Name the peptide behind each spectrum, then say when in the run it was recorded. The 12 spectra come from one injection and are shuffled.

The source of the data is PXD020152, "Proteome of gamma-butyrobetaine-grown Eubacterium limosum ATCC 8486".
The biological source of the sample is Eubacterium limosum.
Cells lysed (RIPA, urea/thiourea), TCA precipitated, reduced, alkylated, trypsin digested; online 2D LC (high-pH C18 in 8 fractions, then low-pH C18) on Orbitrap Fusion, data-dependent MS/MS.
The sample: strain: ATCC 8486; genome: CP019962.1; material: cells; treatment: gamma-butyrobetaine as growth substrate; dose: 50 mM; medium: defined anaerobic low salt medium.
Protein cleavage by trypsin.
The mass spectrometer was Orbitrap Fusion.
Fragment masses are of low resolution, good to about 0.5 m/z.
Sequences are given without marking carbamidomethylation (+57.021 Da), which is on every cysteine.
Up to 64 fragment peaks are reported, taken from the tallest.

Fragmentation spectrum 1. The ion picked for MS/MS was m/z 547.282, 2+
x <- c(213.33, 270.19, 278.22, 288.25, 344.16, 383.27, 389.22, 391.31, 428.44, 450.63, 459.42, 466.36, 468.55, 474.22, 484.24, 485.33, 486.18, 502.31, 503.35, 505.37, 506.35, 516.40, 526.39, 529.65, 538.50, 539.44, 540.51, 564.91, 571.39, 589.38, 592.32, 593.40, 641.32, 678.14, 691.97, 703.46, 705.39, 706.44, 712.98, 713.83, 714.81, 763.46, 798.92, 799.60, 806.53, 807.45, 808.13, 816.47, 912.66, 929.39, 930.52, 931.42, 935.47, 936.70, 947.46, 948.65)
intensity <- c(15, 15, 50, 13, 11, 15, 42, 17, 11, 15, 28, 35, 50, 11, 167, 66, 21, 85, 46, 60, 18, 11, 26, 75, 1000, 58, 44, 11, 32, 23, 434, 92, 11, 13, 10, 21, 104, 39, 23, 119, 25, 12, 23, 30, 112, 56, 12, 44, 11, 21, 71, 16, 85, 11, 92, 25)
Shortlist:
1) GTETLSNLMK	confident
Ion assignments:
278.22  y2
389.22  b4
391.31  y3
484.24  b5-18
485.33  b5-18+i
502.31  b5
505.37  y4
506.35  y4+i
538.50  parent-18^2
571.39  b6-18
589.38  b6
592.32  y5
593.40  y5+i
703.46  b7
705.39  y6
706.44  y6+i
806.53  y7
807.45  y7+i
816.47  b8
930.52  b9-17
931.42  b9-17+i
935.47  y8
947.46  b9
948.65  b9+i
RT (min): 27.5

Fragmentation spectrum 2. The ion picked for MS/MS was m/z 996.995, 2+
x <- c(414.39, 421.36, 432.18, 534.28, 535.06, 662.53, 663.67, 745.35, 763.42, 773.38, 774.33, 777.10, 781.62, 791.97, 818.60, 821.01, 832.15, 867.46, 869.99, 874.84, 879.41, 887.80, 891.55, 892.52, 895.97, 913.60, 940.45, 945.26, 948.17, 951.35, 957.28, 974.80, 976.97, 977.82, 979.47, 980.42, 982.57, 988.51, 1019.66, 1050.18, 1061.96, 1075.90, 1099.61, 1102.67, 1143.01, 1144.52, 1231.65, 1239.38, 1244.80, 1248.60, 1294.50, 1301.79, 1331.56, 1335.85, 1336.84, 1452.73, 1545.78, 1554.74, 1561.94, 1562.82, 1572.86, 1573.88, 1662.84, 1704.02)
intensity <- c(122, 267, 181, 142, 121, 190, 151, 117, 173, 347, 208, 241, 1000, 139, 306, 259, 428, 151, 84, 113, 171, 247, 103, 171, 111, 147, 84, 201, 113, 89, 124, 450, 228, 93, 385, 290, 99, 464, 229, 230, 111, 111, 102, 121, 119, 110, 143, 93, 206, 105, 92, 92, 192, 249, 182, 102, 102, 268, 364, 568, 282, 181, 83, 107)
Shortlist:
1) AMQTPESTQQQTGAIFVR	confident
Ion assignments:
421.36  y3
432.18  b4
662.53  y6
745.35  b7
763.42  y7
781.62  y14^2
832.15  y15^2
891.55  y8
895.97  y16^2
1019.66  y9
1102.67  b10
1331.56  b12
1335.85  y12
1336.84  y12+i
1554.74  b15-18
1561.94  y14
1572.86  b15
1573.88  b15+i
1662.84  y15
RT (min): 27.8

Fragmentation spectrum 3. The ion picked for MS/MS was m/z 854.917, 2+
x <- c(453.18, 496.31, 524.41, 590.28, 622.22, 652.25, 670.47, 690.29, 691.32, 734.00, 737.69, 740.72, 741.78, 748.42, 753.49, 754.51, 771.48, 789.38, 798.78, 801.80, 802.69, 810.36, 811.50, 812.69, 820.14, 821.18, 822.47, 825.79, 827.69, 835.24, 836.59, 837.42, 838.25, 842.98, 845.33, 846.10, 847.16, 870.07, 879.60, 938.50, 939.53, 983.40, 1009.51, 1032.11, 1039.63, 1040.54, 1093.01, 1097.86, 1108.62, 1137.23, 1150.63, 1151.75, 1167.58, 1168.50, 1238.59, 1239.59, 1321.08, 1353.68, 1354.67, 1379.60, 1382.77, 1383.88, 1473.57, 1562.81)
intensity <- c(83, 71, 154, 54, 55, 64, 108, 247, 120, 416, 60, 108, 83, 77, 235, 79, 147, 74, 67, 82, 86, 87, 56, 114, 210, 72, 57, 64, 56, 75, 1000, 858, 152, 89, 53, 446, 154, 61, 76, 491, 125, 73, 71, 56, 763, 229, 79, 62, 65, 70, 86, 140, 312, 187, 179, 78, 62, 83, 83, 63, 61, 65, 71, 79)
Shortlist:
1) ELLDAQTTFDDEIAK	confident
Ion assignments:
453.18  b4-18
524.41  b5-18
652.25  b6-18
670.47  b6
690.29  y6
691.32  y6+i
734.00  y13^2
753.49  b7-18
771.48  b7
837.42  y7
838.25  y7+i
846.10  parent-18^2
938.50  y8
939.53  y8+i
1039.63  y9
1040.54  y9+i
1150.63  y10-17
1167.58  y10
1168.50  y10+i
1238.59  y11
1239.59  y11+i
1353.68  y12
1354.67  y12+i
RT (min): 30.8

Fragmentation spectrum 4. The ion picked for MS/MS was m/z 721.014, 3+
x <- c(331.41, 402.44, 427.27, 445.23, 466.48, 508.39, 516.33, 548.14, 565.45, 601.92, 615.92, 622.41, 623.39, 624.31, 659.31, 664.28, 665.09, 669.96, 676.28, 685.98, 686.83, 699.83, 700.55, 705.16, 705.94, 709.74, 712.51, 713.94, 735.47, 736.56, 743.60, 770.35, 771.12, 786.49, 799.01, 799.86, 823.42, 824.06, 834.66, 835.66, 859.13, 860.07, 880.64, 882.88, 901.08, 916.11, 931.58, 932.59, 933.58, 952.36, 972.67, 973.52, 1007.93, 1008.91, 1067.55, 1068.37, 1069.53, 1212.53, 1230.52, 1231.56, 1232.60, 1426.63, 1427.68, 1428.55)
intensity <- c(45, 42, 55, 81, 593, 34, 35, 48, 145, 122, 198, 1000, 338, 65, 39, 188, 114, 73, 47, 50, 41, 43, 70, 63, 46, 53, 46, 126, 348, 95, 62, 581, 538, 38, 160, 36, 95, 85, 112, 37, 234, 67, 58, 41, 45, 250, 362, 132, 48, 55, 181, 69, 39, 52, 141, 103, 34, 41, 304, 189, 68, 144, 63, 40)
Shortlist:
1) SGNSVACFEDYPVLGYAIAK	confident
Ion assignments:
331.41  y3
402.44  y4
427.27  b5-18
445.23  b5
466.48  y9^2
516.33  b6
548.14  y10^2
565.45  y5
615.92  b11^2
622.41  y6
623.39  y6+i
659.31  b7-17
664.28  b12^2
669.96  y12^2
676.28  b7
713.94  b13^2
735.47  y7
736.56  y7+i
743.60  y13^2
770.35  b14^2
799.01  b15^2
823.42  b8 or y14^2
834.66  y8
835.66  y8+i
859.13  y15^2
880.64  b16^2
916.11  b17^2
931.58  y9
932.59  y9+i
952.36  b9
972.67  b18^2
1007.93  b19^2
1067.55  b10
1068.37  b10+i
1212.53  b11-18
1230.52  b11
1231.56  b11+i
1426.63  b13
1427.68  b13+i
RT (min): 35.0

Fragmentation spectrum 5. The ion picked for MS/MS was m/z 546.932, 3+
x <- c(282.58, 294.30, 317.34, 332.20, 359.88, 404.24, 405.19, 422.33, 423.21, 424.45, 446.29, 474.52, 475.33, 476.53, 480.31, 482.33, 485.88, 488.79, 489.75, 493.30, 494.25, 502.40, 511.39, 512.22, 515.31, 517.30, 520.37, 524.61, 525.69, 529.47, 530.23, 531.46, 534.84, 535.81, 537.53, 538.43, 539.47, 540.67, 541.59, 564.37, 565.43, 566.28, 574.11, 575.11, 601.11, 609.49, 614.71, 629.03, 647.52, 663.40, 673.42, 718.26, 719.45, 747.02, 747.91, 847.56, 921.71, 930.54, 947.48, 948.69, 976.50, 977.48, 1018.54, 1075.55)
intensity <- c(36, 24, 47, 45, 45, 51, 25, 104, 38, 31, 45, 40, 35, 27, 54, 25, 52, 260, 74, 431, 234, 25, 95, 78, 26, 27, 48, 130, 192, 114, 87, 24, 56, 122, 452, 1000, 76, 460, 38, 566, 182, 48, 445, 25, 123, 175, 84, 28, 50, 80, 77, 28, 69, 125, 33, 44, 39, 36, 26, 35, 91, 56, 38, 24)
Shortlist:
1) KQENFAEEVAAQM(+15.99)K	confident
Ion assignments:
294.30  y2
404.24  y3-18
422.33  y3
423.21  y3+i
482.33  b4-18
488.79  b8^2
493.30  y4
529.47  b9-18^2
538.43  b9^2
540.67  parent-18^3
564.37  y5
565.43  y5+i
574.11  b10^2
609.49  b11^2
663.40  y6
673.42  b12^2
747.02  b13^2 or y13-18^2
847.56  b7
976.50  b8
977.48  b8+i
1075.55  b9
RT (min): 24.6

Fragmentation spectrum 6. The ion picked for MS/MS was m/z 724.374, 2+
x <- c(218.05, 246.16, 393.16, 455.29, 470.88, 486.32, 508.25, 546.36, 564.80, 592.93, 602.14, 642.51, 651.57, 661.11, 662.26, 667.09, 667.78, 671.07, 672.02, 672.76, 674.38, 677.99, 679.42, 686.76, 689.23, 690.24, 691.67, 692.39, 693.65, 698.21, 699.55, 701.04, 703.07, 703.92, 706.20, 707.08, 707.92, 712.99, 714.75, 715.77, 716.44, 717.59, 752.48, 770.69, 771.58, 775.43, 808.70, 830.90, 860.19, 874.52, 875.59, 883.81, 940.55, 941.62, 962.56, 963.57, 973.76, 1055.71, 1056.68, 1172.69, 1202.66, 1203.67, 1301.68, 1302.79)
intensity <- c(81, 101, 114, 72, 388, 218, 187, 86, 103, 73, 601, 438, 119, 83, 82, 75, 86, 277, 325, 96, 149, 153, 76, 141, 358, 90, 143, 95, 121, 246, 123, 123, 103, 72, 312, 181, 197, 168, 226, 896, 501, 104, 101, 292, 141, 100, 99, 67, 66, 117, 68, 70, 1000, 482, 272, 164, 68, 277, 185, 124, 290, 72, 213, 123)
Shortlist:
1) NMFDGIQRPLEK	confident
Ion assignments:
218.05  a2
246.16  b2
393.16  b3
470.88  y8^2
486.32  y4
508.25  b4
592.93  y10-18^2
602.14  y10^2
642.51  y5
651.57  b11^2
715.77  parent-18^2
752.48  y6-18
770.69  y6
771.58  y6+i
883.81  y7
940.55  y8
941.62  y8+i
962.56  b8
963.57  b8+i
1055.71  y9
1056.68  y9+i
1172.69  b10
1202.66  y10
1203.67  y10+i
1301.68  b11
1302.79  b11+i
RT (min): 27.4

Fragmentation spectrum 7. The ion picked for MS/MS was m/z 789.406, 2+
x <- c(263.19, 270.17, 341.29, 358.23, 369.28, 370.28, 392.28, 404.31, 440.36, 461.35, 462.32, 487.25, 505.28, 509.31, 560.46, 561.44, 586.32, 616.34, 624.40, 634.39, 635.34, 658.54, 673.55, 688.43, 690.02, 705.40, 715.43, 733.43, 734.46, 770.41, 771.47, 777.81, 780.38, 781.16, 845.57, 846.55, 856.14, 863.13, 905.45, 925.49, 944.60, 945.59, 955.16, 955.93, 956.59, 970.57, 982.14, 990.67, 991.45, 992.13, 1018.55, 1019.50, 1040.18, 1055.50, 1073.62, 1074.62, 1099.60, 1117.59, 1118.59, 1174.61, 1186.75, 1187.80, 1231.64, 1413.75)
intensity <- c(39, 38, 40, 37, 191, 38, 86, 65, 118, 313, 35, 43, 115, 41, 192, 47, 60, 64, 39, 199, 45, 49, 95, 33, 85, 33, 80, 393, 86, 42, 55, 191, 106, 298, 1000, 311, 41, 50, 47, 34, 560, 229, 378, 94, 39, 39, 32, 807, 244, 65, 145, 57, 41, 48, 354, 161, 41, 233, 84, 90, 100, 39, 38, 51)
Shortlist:
1) FDELEVGDIVGGTVK	confident
Ion assignments:
263.19  b2
392.28  b3
404.31  y4
461.35  y5
462.32  y5+i
487.25  b4-18
505.28  b4
560.46  y6
561.44  y6+i
616.34  b5-18
634.39  b5
635.34  b5+i
658.54  y13^2
673.55  y7
705.40  a6
715.43  b6-18
733.43  b6
734.46  b6+i
771.47  y8-17
780.38  parent-18^2
845.57  y9
846.55  y9+i
905.45  b8
944.60  y10
945.59  y10+i
1018.55  b9
1019.50  b9+i
1073.62  y11
1074.62  y11+i
1099.60  b10-18
1117.59  b10
1118.59  b10+i
1174.61  b11
1186.75  y12
1187.80  y12+i
1231.64  b12
RT (min): 32.6

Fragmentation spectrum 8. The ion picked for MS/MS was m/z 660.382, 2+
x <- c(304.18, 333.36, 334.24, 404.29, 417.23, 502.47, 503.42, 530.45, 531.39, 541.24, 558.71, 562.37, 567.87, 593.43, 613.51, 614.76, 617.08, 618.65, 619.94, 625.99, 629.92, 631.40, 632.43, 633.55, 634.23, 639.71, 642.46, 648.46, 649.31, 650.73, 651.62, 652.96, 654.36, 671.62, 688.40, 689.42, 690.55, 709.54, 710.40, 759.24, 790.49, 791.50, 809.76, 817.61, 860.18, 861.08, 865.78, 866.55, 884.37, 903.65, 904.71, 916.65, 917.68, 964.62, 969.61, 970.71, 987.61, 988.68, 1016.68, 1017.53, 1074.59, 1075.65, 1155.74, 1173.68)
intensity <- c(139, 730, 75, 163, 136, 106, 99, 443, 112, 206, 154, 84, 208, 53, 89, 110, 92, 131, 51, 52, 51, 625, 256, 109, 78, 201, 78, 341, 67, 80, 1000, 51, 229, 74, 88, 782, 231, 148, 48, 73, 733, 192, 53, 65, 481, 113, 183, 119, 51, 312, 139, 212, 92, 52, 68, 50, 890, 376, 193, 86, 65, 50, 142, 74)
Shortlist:
1) GFVLLTGEVASVK	confident
Ion assignments:
304.18  b3
333.36  y3
404.29  y4
417.23  b4
502.47  a5
503.42  y5
530.45  b5
531.39  b5+i
613.51  b6-18
631.40  b6
632.43  y6
633.55  y6+i
651.62  parent-18^2
688.40  b7
689.42  y7
690.55  y7+i
790.49  y8
791.50  y8+i
817.61  b8
903.65  y9
904.71  y9+i
916.65  b9
917.68  b9+i
969.61  b10-18
970.71  b10-18+i
987.61  b10
988.68  b10+i
1016.68  y10
1017.53  y10+i
1074.59  b11
1075.65  b11+i
1155.74  b12-18
1173.68  b12
RT (min): 32.4

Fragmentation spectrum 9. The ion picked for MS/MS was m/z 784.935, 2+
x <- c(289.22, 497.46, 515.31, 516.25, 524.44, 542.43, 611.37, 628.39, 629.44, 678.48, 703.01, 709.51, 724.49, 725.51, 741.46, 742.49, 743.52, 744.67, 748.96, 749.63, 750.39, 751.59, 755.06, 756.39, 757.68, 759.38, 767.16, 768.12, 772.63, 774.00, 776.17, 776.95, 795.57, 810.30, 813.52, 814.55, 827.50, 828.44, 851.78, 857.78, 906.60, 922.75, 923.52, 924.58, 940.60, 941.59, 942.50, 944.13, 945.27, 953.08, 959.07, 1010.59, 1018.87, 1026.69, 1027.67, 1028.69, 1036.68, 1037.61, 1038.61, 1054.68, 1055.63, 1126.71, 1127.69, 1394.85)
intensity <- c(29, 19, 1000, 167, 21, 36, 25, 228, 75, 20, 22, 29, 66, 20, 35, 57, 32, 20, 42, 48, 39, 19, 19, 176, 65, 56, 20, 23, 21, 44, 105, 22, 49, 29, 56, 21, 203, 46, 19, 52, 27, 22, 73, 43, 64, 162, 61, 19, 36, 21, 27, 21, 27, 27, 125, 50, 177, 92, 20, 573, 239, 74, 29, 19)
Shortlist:
1) IDTIVSLAQLPENR	confident
Ion assignments:
289.22  y2
515.31  y4
516.25  y4+i
524.44  b5-18
542.43  b5
628.39  y5
629.44  b6
724.49  b7-18
742.49  b7
743.52  b7+i
756.39  y6
776.17  parent-18^2
795.57  b8-18
813.52  b8
814.55  b8+i
827.50  y7
828.44  y7+i
940.60  y8
941.59  b9
942.50  b9+i
1010.59  y9-17
1026.69  a10
1027.67  y9
1028.69  y9+i
1036.68  b10-18
1054.68  b10
1055.63  b10+i
1126.71  y10
1127.69  y10+i
1394.85  b13
RT (min): 32.3

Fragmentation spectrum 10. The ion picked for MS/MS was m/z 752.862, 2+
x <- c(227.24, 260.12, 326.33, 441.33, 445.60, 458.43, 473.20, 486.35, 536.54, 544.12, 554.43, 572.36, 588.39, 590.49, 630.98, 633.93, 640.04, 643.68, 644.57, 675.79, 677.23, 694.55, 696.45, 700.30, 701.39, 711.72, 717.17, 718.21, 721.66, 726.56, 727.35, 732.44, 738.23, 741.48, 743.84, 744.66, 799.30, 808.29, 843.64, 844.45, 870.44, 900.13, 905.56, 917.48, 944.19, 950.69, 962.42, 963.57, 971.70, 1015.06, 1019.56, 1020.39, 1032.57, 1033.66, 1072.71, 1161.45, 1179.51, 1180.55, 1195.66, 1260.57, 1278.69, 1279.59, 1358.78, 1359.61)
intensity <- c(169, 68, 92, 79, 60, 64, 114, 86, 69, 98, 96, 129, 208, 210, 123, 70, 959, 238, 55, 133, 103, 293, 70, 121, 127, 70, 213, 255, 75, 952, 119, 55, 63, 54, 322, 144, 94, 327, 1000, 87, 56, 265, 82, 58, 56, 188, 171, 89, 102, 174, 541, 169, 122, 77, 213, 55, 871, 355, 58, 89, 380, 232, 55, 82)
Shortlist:
1) ILVCGTCLDYYK	confident
Ion assignments:
227.24  b2
326.33  b3
458.43  a4
473.20  y3
486.35  b4
588.39  y4
590.49  y9^2
630.98  y10-18^2
640.04  y10^2
696.45  y11^2
701.39  y5
743.84  parent-18^2
917.48  b8
962.42  y7
963.57  y7+i
1019.56  y8
1020.39  y8+i
1032.57  b9
1033.66  b9+i
1161.45  y9-18
1179.51  y9
1180.55  y9+i
1195.66  b10
1260.57  y10-18
1278.69  y10
1279.59  y10+i
1358.78  b11
RT (min): 29.8

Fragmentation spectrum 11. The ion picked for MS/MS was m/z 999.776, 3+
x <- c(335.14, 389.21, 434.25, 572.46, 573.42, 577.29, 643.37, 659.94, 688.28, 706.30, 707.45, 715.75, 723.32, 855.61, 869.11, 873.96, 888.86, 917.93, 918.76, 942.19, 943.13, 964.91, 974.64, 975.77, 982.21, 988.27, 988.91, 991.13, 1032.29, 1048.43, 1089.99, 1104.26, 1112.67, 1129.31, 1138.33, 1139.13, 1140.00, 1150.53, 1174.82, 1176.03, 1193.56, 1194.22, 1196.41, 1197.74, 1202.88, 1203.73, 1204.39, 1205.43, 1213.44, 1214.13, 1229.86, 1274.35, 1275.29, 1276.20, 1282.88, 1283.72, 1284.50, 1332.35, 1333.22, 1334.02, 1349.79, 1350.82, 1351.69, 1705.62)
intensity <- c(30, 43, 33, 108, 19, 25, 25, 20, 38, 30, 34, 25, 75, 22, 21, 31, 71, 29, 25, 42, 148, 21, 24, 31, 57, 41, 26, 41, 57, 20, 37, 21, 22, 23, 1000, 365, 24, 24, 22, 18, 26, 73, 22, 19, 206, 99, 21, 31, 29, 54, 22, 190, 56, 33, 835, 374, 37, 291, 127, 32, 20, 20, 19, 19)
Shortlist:
1) GNYVCEPDLDQYILHYNEMAPGNER	confident
Ion assignments:
335.14  b3
434.25  b4
572.46  y5
573.42  y5+i
577.29  b5-17
643.37  y6
706.30  b6-17
715.75  y12^2
723.32  b6
917.93  y15^2
943.13  y23^3
991.13  b16^2
1032.29  y17^2
1048.43  b9
1112.67  b18^2
1138.33  y19^2
1202.88  y20^2
1213.44  b20^2
1274.35  b11-17 or y21-17^2
1282.88  y21^2
1332.35  y22^2
RT (min): 33.3

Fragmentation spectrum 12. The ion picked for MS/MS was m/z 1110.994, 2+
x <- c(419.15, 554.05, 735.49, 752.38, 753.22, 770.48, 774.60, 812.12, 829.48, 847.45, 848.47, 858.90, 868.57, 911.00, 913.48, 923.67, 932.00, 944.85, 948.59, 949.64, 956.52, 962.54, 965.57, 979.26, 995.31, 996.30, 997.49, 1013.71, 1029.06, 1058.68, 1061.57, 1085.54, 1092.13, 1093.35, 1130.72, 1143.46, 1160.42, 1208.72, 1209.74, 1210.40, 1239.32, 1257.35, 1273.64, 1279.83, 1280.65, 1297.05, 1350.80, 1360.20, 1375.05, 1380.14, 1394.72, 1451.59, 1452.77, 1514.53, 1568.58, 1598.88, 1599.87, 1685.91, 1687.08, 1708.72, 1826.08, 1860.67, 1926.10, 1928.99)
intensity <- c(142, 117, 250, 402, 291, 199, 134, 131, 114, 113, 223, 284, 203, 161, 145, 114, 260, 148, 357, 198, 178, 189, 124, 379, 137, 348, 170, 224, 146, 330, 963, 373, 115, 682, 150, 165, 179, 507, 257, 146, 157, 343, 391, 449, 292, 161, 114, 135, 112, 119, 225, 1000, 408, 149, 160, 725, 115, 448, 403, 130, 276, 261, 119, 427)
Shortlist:
1) YENESFGDAFLTEDEIVDK	confident
Ion assignments:
752.38  b6-18
770.48  b6
829.48  y7-18
847.45  y7
948.59  y8
949.64  y8+i
1061.57  y9
1143.46  b10-17
1160.42  b10
1208.72  y10
1209.74  y10+i
1273.64  b11
1279.83  y11
1280.65  y11+i
1394.72  y12
1598.88  y14
1599.87  y14+i
1685.91  y15
1687.08  y15+i
1928.99  y17
RT (min): 33.7